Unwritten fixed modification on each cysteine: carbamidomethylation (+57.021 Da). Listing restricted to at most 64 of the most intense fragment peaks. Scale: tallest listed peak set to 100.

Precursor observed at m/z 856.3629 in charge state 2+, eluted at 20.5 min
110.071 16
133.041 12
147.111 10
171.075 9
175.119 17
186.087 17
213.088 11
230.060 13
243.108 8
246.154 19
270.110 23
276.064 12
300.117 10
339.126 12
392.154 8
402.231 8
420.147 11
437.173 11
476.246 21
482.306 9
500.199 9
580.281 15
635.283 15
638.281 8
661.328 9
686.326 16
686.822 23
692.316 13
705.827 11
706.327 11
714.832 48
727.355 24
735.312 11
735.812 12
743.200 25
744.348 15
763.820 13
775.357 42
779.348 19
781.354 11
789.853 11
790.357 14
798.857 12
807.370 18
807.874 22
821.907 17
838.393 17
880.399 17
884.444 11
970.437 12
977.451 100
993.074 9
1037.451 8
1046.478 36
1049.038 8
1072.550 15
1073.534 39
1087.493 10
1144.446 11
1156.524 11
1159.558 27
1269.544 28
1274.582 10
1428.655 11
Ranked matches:
  GQGPDLS(ph)PTSTDTEAR 0.99
Calculated monoisotopic mass: 1710.7098 Da; Cleavages seen: 10 of 15; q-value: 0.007; Residues whose order the peaks leave open: G1-Q2, P4-L6, T11-D12, T13-E14
Annotated peaks: 175.119 y1+; 246.154 y2+; 476.246 y4+; 692.316 y6+; 779.348 y7+; 880.399 y8+; 977.451 y9+; 1144.446 y10+; 735.312 y13++; 763.820 y14++; 186.087 b2+; 243.108 b3+; 1046.478 y10-H3PO4+; 1159.558 y11-H3PO4+; 580.281 y11-H3PO4++; 1274.582 y12-H3PO4+; 686.326 y13-H3PO4++; 1428.655 y14-H3PO4+; 714.832 y14-H3PO4++; 437.173 b5-H2O+; 807.370 precursor-H3PO4++; 213.088 PD internal; 270.110 GPD internal; 686.822 y13-H3PO4++ 13C; 735.812 y13++ 13C; 807.874 precursor-H3PO4++ 13C

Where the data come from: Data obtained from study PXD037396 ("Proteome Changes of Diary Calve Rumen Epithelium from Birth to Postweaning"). Biological source: Bos taurus. Sample details: strain: Holstein; material: rumen epithelium. Protein cleavage by trypsin. Precursors were fragmented using HCD; instrument: Q Exactive HF.